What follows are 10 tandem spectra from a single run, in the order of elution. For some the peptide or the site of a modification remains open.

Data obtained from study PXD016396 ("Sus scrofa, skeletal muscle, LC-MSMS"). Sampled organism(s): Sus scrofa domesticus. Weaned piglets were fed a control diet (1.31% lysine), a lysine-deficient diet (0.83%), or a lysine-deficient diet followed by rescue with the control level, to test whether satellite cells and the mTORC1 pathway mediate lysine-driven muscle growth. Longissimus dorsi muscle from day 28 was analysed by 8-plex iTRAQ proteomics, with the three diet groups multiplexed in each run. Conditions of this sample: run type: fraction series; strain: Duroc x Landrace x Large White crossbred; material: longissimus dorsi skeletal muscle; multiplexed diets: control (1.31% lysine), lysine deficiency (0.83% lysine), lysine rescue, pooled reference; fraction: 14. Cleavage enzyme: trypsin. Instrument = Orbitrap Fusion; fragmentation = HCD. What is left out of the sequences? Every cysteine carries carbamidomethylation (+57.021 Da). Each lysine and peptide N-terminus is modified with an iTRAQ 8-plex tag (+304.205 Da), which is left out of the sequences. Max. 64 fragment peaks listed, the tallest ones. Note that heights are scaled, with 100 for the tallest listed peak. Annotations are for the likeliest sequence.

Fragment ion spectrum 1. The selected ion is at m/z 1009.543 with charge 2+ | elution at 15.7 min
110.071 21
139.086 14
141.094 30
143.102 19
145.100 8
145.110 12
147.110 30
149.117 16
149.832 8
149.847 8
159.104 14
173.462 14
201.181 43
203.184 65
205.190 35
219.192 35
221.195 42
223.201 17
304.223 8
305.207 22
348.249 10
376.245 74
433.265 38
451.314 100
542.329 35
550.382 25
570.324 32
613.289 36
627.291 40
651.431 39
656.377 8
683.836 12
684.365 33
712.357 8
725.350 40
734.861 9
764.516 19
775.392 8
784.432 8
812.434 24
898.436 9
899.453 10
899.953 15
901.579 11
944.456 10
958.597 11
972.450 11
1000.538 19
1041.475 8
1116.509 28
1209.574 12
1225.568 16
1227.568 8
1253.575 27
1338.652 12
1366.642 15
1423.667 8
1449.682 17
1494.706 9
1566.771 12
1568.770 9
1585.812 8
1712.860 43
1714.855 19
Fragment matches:
y1 +K	451.314
y2 +V	550.382
y3 +T	651.431
y4 +L	764.516
y5 +H	901.579
y6 +G	958.597
b1 +A	376.245
b2 +G	433.265
b3 +H	570.324
b4 +N	684.365
b5 +Q	812.434
b6 +C	972.450
b8 +SG	1116.509
b9 +H	1253.575
b9^2	627.291
b10 +L	1366.642
b10^2	683.836
b12 +TV	1566.771
b7-H2O	1041.475
b11-H2O	1449.682
b11-H2O^2	725.350
b12-NH3^2	775.392
a1	348.249
a3	542.329
a4	656.377
a5	784.432
a6	944.456
a9	1225.568
a10	1338.652
p-NH3^2	1000.538
imm. H	110.071
Candidate peptides: {"AGHNQCSGHLTVK isolated at M+1": "99%"}
Formula: C71[13C]14H141N27[15N]2O25S
Bond coverage: 12 of 12
From protein: Titin (A0A480SN35)
Position in protein: 220-232
Organism: Sus scrofa
Neutral mass: 2017.071 Da (M+1 peak)
Residues the ladder does not order: none

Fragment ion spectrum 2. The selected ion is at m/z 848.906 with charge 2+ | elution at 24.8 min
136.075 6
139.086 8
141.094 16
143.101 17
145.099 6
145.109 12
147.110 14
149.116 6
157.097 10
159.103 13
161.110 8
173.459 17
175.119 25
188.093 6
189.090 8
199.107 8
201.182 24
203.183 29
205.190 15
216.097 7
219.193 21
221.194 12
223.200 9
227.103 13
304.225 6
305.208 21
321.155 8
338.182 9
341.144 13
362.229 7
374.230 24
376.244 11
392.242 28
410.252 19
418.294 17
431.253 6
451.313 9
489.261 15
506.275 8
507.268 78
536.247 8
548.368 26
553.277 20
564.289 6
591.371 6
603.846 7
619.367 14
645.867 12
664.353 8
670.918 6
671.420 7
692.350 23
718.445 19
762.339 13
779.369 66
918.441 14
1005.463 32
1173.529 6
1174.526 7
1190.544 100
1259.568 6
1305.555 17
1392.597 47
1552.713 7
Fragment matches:
y1 +R	175.119
y2 +Y	338.182
y4 +NT	553.277
y6 +PE	779.369
y8 +PE	1005.463
y10 +GQ	1190.544
y11 +N(+0.98)	1305.555
b1 +S	392.242
b2 +N(+0.98)	507.268
b3 +G	564.289
b4 +Q	692.350
b6 +PE	918.441
y2-NH3	321.155
y4-NH3	536.247
y6-NH3	762.339
y10-NH3	1173.529
b2-H2O	489.261
a4	664.353
internal PE-CO	199.107
internal NT	216.097
internal PE	227.103
internal PEN	341.144
imm. Y	136.075
y10-NH3 isotope	1174.526
Candidate peptides: {"SN(+0.98)GQPEPENTYR": "99%"}
Formula: C64[13C]7H109N20[15N]O27
Bond coverage: 8 of 11
Neutral mass: 1695.797 Da
Residues the ladder does not order: P5-E6, P7-E8, N9-T10

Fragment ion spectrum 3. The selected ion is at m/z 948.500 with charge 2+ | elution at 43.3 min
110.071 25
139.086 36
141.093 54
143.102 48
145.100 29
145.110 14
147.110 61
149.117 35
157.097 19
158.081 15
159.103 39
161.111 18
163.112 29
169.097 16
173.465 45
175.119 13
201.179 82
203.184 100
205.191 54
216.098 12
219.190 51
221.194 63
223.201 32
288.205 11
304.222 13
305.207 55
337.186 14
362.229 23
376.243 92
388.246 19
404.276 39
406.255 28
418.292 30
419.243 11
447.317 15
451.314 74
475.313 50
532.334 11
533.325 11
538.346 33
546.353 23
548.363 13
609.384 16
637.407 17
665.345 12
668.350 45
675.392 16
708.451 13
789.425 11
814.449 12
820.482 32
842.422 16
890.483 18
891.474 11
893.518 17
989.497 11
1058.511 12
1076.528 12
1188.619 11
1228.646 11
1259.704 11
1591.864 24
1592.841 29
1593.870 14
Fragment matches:
y1 +K	451.314
y3 +TG	609.384
y5 +PN	820.482
y9	1228.646
b1 +T	406.255
b3 +FD	668.350
b5 +SS	842.422
b6 +F	989.497
b7 +S	1076.528
y6-NH3	890.483
b7-H2O	1058.511
Candidate peptides: {"TFDSSFSPNTGK": "99%"}
Formula: C70[13C]14H130N20[15N]2O27
Bond coverage: 7 of 11
From protein: Non-selective voltage-gated ion channel VDAC1 (VDAC1, Q9MZ16)
Position in protein: 98-109
Organism: Sus scrofa
Neutral mass: 1894.985 Da
Residues the ladder does not order: F2-D3, P8-N9, T10-G11

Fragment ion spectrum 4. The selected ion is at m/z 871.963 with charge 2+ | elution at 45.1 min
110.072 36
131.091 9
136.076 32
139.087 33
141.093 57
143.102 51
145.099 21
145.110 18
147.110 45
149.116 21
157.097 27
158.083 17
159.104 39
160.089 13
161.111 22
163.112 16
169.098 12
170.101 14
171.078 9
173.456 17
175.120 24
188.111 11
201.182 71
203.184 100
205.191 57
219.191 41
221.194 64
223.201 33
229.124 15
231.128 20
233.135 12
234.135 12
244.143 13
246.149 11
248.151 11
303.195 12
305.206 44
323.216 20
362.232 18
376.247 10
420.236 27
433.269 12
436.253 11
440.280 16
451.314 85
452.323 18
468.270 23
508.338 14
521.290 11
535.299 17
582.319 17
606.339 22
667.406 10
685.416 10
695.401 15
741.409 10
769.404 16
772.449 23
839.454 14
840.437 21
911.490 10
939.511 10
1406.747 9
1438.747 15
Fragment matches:
y1 +K	451.314
b1 +Y	468.270
b2 +N	582.319
b3 +I	695.401
b5 +SE	911.490
a1	440.280
a3	667.406
imm. Y	136.076
Candidate peptides: {"YNISESMYK": "45%"}
Neutral mass: 1741.911 Da

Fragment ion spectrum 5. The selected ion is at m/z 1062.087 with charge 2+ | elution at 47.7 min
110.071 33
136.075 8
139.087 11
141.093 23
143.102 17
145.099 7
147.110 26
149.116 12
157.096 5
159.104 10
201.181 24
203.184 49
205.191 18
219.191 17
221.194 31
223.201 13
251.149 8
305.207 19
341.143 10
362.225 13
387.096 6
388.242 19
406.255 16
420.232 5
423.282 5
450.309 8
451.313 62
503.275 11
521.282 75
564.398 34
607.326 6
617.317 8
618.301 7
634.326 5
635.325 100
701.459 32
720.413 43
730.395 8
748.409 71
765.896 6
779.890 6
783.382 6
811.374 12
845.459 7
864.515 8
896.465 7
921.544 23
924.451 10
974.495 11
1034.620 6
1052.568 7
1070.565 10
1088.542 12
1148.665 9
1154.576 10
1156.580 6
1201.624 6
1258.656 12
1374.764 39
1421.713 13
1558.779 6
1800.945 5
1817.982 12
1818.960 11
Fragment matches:
y1 +K	451.313
y2 +L	564.398
y3 +H	701.459
y4 +Y	864.515
y5 +G	921.544
y6 +L	1034.620
y7 +N	1148.665
y9 +PE	1374.764
b1 +T	406.255
b2 +D	521.282
b3 +N	635.325
b4 +L	748.409
b5 +P	845.459
b6 +E	974.495
b7 +N	1088.542
b8 +L	1201.624
b9 +G	1258.656
b10 +Y	1421.713
b11 +H	1558.779
b11^2	779.890
b2-H2O	503.275
b3-H2O	617.317
b3-NH3	618.301
b4-H2O	730.395
a3	607.326
a4	720.413
p-H2O^2	1052.568
internal HL	251.149
internal PEN	341.143
imm. H	110.071
imm. Y	136.075
Candidate peptides: {"TDNLPENLGYHLK isolated at M+1": "99%"}
Formula: C81[13C]14H152N24[15N]2O28
Bond coverage: 12 of 12
Neutral mass: 2122.159 Da (M+1 peak)
Residues the ladder does not order: none

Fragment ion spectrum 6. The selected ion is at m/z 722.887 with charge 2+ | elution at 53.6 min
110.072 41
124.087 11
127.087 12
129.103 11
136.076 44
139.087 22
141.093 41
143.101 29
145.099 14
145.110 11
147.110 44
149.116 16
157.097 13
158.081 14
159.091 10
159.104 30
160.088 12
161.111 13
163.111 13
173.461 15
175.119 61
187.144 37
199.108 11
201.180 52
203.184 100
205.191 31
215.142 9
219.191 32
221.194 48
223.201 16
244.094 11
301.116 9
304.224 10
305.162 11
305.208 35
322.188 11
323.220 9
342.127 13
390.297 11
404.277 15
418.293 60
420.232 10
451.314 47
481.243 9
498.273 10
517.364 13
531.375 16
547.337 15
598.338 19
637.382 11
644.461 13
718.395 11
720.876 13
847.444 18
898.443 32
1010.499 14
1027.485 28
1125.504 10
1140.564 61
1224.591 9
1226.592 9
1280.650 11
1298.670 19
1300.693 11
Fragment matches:
y1 +R	175.119
y2 +F	322.188
y4 +YI	598.338
y7 +GNE	898.443
y8 +E	1027.485
b1 +I	418.293
b2 +E	547.337
b4 +GN	718.395
b5 +E	847.444
b6 +Y	1010.499
y2-NH3	305.162
a1	390.297
internal EGN	301.116
imm. Y	136.076
Candidate peptides: {"IEGNEYIFR": "50%", "LEGNEYIFR": "50%"}
These differ only by I and L, which have the same mass.
Neutral mass: 1443.759 Da

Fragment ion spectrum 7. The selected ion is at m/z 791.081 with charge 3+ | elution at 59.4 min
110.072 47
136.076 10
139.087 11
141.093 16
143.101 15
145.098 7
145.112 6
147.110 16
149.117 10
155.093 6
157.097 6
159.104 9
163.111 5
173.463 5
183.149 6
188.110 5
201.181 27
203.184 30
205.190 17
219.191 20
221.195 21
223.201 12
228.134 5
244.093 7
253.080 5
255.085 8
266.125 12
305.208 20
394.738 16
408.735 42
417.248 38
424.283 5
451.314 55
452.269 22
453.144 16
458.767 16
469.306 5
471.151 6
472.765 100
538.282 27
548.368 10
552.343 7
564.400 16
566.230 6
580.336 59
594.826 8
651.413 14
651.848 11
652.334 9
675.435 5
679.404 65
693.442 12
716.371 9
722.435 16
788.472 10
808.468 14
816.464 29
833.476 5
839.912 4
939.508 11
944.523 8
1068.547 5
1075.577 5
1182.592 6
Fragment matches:
y1 +K	451.314
y2 +L	564.400
y3 +E	693.442
y4 +D	808.468
y5 +M	939.508
y6 +E	1068.547
y7 +N	1182.592
b2 +FQ	580.336
b3 +V	679.404
b4 +H	816.464
b4^2	408.735
b5 +Q	944.523
b5^2	472.765
b6^2 +M	538.282
b7^2 +L	594.826
b8^2 +N	651.848
b9^2 +E	716.371
y3-H2O	675.435
a1	424.283
a2	552.343
a3	651.413
a4	788.472
internal QV	228.134
internal NE	244.093
internal HQ	266.125
imm. H	110.072
Candidate peptides: {"FQVHQMLNEMDELK isolated at M+1": "99%"}
Formula: C90[13C]14H168N26[15N]2O30S2
Bond coverage: 12 of 13
Neutral mass: 2370.221 Da (M+1 peak)
Residues the ladder does not order: F1-Q2

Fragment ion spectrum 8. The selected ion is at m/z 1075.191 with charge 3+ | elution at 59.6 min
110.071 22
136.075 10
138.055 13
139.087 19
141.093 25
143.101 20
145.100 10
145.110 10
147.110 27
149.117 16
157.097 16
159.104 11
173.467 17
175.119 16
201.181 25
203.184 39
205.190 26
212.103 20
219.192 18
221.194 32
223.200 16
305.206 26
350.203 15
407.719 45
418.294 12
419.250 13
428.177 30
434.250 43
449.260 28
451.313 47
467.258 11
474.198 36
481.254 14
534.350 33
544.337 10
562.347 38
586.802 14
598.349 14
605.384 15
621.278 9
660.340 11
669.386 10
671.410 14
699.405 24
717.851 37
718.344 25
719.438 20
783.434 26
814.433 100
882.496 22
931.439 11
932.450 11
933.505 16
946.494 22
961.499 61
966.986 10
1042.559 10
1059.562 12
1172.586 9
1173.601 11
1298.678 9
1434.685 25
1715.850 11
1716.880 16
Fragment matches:
y1 +K	451.313
y2 +M(+15.99)	598.349
y3 +A	669.386
y4 +N	783.434
y5 +Y	946.494
y6 +L	1059.562
b2 +GS	449.260
b3 +I	562.347
b4 +H	699.405
b4^2	350.203
b5 +D	814.433
b5^2	407.719
b6 +F	961.499
b6^2	481.254
b8 +PN	1172.586
b8^2	586.802
b9^2 +F	660.340
b10 +D	1434.685
b10^2	717.851
b14^2	931.439
y5-CH4SO	882.496
y6-NH3	1042.559
b3-H2O	544.337
a3	534.350
a4	671.410
a6	933.505
internal PN	212.103
internal DPSQ	428.177
internal DFPN	474.198
imm. H	110.071
imm. Y	136.075
Candidate peptides: {"GSIHDFPNFDPSQDAETLYNAM(+15.99)K isolated at M+2": "99%"}
Formula: C128[13C]14H213N35[15N]2O46S
Bond coverage: 15 of 22
Neutral mass: 3222.551 Da (M+2 peak)
Residues the ladder does not order: G1-S2, P7-N8, P11-D14, A15-T17

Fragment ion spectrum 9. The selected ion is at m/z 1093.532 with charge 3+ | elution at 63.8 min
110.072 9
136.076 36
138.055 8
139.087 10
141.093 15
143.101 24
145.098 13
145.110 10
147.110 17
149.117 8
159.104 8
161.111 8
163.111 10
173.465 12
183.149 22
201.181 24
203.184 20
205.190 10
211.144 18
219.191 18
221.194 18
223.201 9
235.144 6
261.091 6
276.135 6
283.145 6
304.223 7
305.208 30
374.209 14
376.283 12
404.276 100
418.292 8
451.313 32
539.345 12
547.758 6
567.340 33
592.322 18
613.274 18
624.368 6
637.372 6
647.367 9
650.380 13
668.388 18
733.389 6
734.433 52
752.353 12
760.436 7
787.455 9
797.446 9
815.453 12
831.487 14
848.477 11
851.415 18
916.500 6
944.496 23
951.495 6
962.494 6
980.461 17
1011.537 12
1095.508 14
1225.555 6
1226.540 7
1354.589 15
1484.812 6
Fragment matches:
y1 +K	451.313
y3 +GE	637.372
y4 +P	734.433
y5 +N	848.477
y6 +Y	1011.537
b3 +TAD	592.322
b4 +C	752.353
b5 +V	851.415
b6 +E	980.461
b8 +NM	1225.555
b9 +E	1354.589
internal PIY	374.209
imm. Y	136.076
Candidate peptides: {"TADCVENMEYFQPIYVYNPGEK isolated at M+3": "98%"}
Formula: C133[13C]14H219N33[15N]2O45S2
Bond coverage: 11 of 21
From protein: NAD(P)(+)--arginine ADP-ribosyltransferase (ART3, A0A4X1SYL8)
Position in protein: 263-284
Organism: Sus scrofa
Neutral mass: 3277.574 Da (M+3 peak)
Residues the ladder does not order: T1-D3, N7-M8, Y10-V16, G20-E21

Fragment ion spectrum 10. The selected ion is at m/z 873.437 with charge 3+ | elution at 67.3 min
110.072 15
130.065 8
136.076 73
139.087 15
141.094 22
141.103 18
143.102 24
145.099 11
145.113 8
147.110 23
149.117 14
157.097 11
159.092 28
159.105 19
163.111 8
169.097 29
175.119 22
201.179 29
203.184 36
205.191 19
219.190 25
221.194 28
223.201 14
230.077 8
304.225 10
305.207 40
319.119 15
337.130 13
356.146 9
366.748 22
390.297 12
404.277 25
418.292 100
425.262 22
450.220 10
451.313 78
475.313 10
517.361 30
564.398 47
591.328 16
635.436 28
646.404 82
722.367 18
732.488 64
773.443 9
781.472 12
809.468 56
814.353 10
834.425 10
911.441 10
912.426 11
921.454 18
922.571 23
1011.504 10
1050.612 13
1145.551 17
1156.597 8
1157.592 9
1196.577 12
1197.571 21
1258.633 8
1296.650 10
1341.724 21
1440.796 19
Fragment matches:
y1 +R	175.119
y5	591.328
y7 +GW	834.425
y8 +S	921.454
y10 +SH	1145.551
y11 +L	1258.633
b1 +L	418.292
b4 +PEE	773.443
b7-H2O	1156.597
b7-NH3	1157.592
a1	390.297
internal PEE	356.146
imm. H	110.072
imm. Y	136.076
imm. W	159.092
Candidate peptides: {"LPEEWSQWLSHSGWPGYVR": "90%"}
Formula: C116[13C]7H172N31[15N]O32
Bond coverage: 8 of 18
Neutral mass: 2617.289 Da
Residues the ladder does not order: P2-E4, W5-W8, S10-H11, G13-W14, P15-V18